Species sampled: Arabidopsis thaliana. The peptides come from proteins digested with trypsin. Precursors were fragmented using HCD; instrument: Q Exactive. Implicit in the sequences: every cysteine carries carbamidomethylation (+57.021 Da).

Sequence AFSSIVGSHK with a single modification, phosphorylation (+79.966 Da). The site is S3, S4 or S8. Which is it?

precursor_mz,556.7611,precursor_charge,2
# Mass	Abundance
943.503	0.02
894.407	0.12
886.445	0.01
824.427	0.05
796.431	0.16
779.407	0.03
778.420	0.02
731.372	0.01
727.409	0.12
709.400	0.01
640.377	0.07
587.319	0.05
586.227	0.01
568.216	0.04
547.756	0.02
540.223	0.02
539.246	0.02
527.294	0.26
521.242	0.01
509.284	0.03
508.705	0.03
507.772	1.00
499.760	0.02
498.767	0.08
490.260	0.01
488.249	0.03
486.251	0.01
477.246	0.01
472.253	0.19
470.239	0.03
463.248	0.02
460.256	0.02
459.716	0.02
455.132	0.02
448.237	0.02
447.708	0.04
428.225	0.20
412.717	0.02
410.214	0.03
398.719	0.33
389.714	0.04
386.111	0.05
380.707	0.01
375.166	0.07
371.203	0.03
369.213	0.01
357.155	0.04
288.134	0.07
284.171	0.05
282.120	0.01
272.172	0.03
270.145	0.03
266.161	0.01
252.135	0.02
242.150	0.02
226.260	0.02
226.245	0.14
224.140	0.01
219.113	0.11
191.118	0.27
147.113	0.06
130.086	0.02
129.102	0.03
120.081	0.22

Assigned site S3: AFS(+79.97)SIVGSHK. S3 accounts for b3 at 386.111 and y7 at 727.409, which S4 cannot do. It is S3, and not S8, that fits y4 at 428.225, y5 at 527.294 and y7 at 727.409.

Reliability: secure, 99%
Assignments: 507.772 = precursor-H3PO4²⁺ | 398.719 = y8-H3PO4²⁺ | 191.118 = a2 | 527.294 = y5 | 120.081 = immonium F | 428.225 = y4 | 472.253 = y9-H3PO4²⁺ | 796.431 = y8-H3PO4 | 727.409 = y7 | 894.407 = y8 | 219.113 = b2 | 640.377 = y6 | 288.134 = b3-H3PO4 | 375.166 = b4-H3PO4 | 147.113 = y1 | 284.171 = y2 | 587.319 = b6-H3PO4 | 386.111 = b3 | 447.708 = y8²⁺ | 568.216 = b5-H2O | 488.249 = b5-H3PO4 | 371.203 = y3 | 410.214 = y4-H2O | 509.284 = y5-H2O | 129.102 = y1-H2O | 943.503 = y9-H3PO4 | 130.086 = y1-NH3 | 547.756 = precursor-H2O²⁺ | 455.132 = b4-H2O | 266.161 = y2-H2O | 521.242 = y9²⁺ | 709.400 = y7-H2O | 731.372 = b8-H3PO4 | 282.120 = int. GSH | 586.227 = b5